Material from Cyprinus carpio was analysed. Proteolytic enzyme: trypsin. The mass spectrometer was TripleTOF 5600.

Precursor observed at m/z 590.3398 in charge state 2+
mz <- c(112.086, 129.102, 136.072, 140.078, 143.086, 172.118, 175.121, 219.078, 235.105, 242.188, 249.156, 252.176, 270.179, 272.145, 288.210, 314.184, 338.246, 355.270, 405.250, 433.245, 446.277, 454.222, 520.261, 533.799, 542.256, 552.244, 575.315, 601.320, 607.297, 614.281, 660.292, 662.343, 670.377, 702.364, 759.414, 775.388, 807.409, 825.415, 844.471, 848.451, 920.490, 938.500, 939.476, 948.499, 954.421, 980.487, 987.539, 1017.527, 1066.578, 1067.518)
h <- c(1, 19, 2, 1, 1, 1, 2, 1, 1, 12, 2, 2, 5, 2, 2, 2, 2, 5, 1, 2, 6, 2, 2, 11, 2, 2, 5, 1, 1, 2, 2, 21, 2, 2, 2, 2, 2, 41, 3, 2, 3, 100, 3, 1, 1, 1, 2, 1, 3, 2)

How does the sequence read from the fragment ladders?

At charge 2+, a precursor m/z of 590.3398 gives a neutral mass of 1178.665 Da.

y ions, from the C-terminus, starting at water plus a proton (19.018):
y1 175.121: +156.103 = R
y(n) 446.277: +271.156 = a stretch of undetermined residues
y(n) 575.315: +129.038 = E
y(n) 662.343: +87.028 = S
y(n) 825.415: +163.072 = Y
y(n) 938.500: +113.085 = L/I
y(n) 1066.578: +128.078 = K
From the last y ion up to MH+: 113.09 = L/I

b-ion series, N-terminus onward, starting at 1.007 (a proton):
b2 242.188: +241.181 = a mass that would fit K + L/I
b3 355.270: +113.082 = L/I

Sequence with mass gaps: LKLYSE{271.156}R. I and L are not distinguished.

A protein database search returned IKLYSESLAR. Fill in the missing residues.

Gap 271.156 -> SLA (271.153)
Total: 1178.666 Da calculated, 1178.665 Da from the precursor.

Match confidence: 99%
Ion assignments:
112.086 imm. R-NH3
175.121 y1
242.188 b2
338.246 b3-NH3
355.270 b3
405.250 internal KLY
446.277 y4
533.799 y9++
575.315 y5
662.343 y6
807.409 y7-H2O
825.415 y7
920.490 y8-H2O
938.500 y8
987.539 b9-H2O
1066.578 y9